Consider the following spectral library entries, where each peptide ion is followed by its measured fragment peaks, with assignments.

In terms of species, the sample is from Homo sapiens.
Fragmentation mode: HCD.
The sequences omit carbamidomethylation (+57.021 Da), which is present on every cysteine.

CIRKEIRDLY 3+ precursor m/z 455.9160
102.055; 3 immonium E | 120.081; 14 | 129.102; 6
133.043; 10 a1 | 136.076; 56 immonium Y | 165.054; 32
166.086; 10 | 182.081; 48 y1 | 201.123; 3
219.149; 4 | 246.127; 19 a2 | 285.204; 3 internal RK
295.167; 6 y2 | 330.190; 5 | 332.673; 13
333.866; 6 | 335.673; 4 b5-17^2 | 344.183; 8 b5^2
351.861; 3 | 352.187; 13 | 357.862; 37
380.551; 3 | 382.178; 15 | 386.225; 12
395.557; 11 | 395.889; 11 | 401.559; 10
430.220; 3 b3 | 434.903; 5 | 440.580; 13
444.237; 3 | 449.911; 22 precursor-18^3 | 450.240; 41 precursor-17^3
450.900; 4 | 470.271; 3 | 470.765; 3
478.773; 3 b7^2 | 491.784; 3 | 498.282; 3
500.297; 10 | 500.807; 3 | 519.268; 7
519.778; 3 | 527.776; 34 b8-17^2 | 536.290; 100 b8^2
546.811; 31 y8^2 | 558.321; 4 b4 | 566.292; 10 y4
570.322; 11 | 578.835; 32 | 584.317; 13 b9-17^2
592.831; 38 b9^2 | 601.835; 8 | 603.354; 28 y9^2
625.819; 3 | 664.341; 12 | 674.855; 6
679.375; 18 y5 | 687.361; 4 b5 | 718.371; 3
746.359; 5 | 808.421; 8 y6 | 936.487; 3
1218.921; 3
Confidence: confident

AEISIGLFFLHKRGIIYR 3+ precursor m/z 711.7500
110.073; 6 immonium H | 120.082; 22 immonium F | 129.102; 15
130.088; 3 | 136.076; 12 immonium Y | 147.112; 4
155.081; 4 | 157.133; 5 | 173.092; 15 a2
173.128; 6 internal IS-28 | 175.119; 12 y1 | 185.129; 6
185.165; 13 | 187.146; 3 | 201.087; 39 b2
201.123; 8 internal IS | 204.134; 8 | 213.160; 10
215.139; 7 | 226.118; 7 | 234.126; 3
235.110; 3 | 244.129; 4 | 250.990; 3
251.150; 5 internal LH | 254.150; 3 | 258.146; 3 internal SIG
283.144; 3 | 284.197; 5 internal IGL | 296.198; 2
312.156; 3 | 314.171; 7 b3 | 317.219; 3
383.192; 18 b4-18 | 401.202; 7 b4 | 408.229; 4 internal LFF
453.288; 2 y7^2 | 521.820; 4 y8^2 | 578.355; 7 y9^2
594.302; 5 | 600.294; 4 | 607.366; 3
621.371; 3 y5 | 645.060; 4 | 651.893; 9 y10^2
654.832; 3 | 697.024; 3 | 725.426; 18 y11^2
781.968; 13 y12^2 | 801.966; 8 y13-17^2 | 810.479; 100 y13^2
867.022; 34 y14^2 | 883.477; 3 | 902.024; 7 y15-17^2
910.539; 87 y15^2 | 967.081; 29 y16^2 | 1031.595; 3 y17^2
1044.527; 5 | 1046.547; 4 | 1046.972; 5
1048.499; 3 | 1104.528; 3 | 1189.600; 3
1206.607; 6
Confidence: confident

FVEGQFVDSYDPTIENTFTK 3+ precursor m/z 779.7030
120.081; 40 immonium F | 136.076; 56 immonium Y | 147.113; 8 y1
171.113; 19 internal PT-28 | 171.149; 10 | 181.097; 9 internal PT-18
186.088; 8 internal GQ | 199.108; 18 internal PT | 199.144; 14
203.067; 13 internal DS | 219.149; 57 a2 | 223.108; 12
247.144; 34 b2 | 248.164; 12 y2 | 251.150; 8
279.098; 21 internal YD | 297.119; 21 internal EGQ-18 | 315.130; 19 internal EGQ
333.155; 8 internal GQF | 348.119; 11 internal DSY-18 | 362.172; 7 internal FVD
366.130; 17 internal DSY | 376.187; 13 b3 | 395.229; 11 y3
398.219; 29 | 444.187; 14 | 450.234; 7
462.199; 12 internal EGQF | 481.156; 17 internal DSYD | 496.277; 11 y4
516.241; 8 | 516.775; 7 y9-18^2 | 525.778; 85 y9^2
543.260; 9 b5-18 | 561.268; 27 b5 | 610.321; 28 y5
633.381; 9 | 680.330; 9 | 691.315; 7 b6-17
708.333; 29 b6 | 709.349; 8 | 721.353; 9 y6-18
727.296; 8 | 739.362; 75 y6 | 757.371; 7
762.434; 16 | 807.407; 14 b7 | 827.408; 11
828.407; 14 | 852.447; 59 y7 | 922.432; 12 b8
953.497; 37 y8 | 963.485; 13 | 991.455; 10 b9-18
1009.470; 8 b9 | 1032.539; 30 y9-18 | 1042.510; 8
1050.548; 100 y9 | 1147.556; 11 y10-18 | 1165.576; 26 y10
1182.566; 7 | 1246.567; 12 | 1287.555; 13 b11
1359.641; 7
Confidence: confident

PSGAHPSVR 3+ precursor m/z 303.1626
110.072; 64 immonium H | 116.071; 2 | 145.061; 4 internal SG
157.097; 8 a2 | 158.092; 2 y1-17 | 162.102; 7
171.076; 2 | 175.119; 11 y1 | 180.076; 2
181.108; 3 internal AH-28 | 185.092; 4 b2 | 190.097; 4
200.128; 3 | 209.103; 4 internal AH | 211.611; 22
216.098; 1 internal SGA | 224.102; 2 b3-18 | 225.608; 7 b5^2
229.639; 45 y4^2 | 237.098; 2 | 238.130; 2
242.113; 5 b3 | 248.114; 3 | 266.125; 4 internal GAH
274.187; 5 y2 | 285.155; 6 a4 | 289.163; 4 y5-18^2
297.159; 1 precursor-18^3 | 298.169; 19 y5^2 | 307.151; 2
308.135; 1 | 313.150; 9 b4 | 325.161; 15
333.687; 3 y6^2 | 353.156; 12 internal SGAH | 361.219; 27 y3
362.197; 10 y7^2 | 396.709; 4 y8-18^2 | 404.203; 1
405.714; 50 y8^2 | 410.706; 1 | 422.214; 9 a5
432.198; 2 b5-18 | 440.260; 3 y4-18 | 441.245; 5 y4-17
450.209; 6 b5 | 458.271; 100 y4 | 595.330; 8 y5
666.367; 1 y6 | 761.509; 2
Confidence: confident

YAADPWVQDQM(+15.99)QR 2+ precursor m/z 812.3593
136.076; 11 immonium Y | 158.093; 2 y1-17 | 159.092; 1 immonium W
166.049; 3 | 175.119; 11 y1 | 183.076; 10
200.103; 16 | 201.123; 1 | 202.149; 1
207.113; 14 a2 | 235.108; 24 b2 | 244.093; 1 internal QD
256.144; 6 internal PW-28 | 258.107; 2 internal AAD | 261.123; 1
262.151; 21 | 262.565; 1 | 284.139; 11 internal PW
298.103; 6 | 303.177; 2 y2 | 306.145; 7 b3
315.130; 19 | 337.113; 5 | 357.178; 2
372.157; 1 | 372.200; 3 | 379.824; 1
383.208; 6 internal PWV | 390.209; 20 | 399.172; 2
400.220; 6 | 420.568; 1 | 421.173; 17 b4
428.215; 3 | 450.210; 5 y3 | 458.115; 1
498.237; 2 internal DPWV | 503.298; 2 | 514.274; 2 y4-64
560.314; 23 | 578.272; 8 y4 | 596.181; 2
602.284; 12 y9^2 | 616.432; 1 | 626.295; 3 internal PWVQD
663.312; 1 | 670.265; 2 | 687.782; 100
693.294; 12 y5 | 704.306; 2 b6 | 757.361; 6 y6-64
803.364; 10 b7 | 821.357; 28 y6 | 856.439; 4
920.424; 16 y7 | 939.949; 2 | 1038.463; 2
1106.499; 6 y8 | 1118.035; 5 | 1119.054; 3
1139.557; 7 y9-64 | 1203.553; 26 y9 | 1318.598; 2 y10
1319.583; 2
Confidence: probable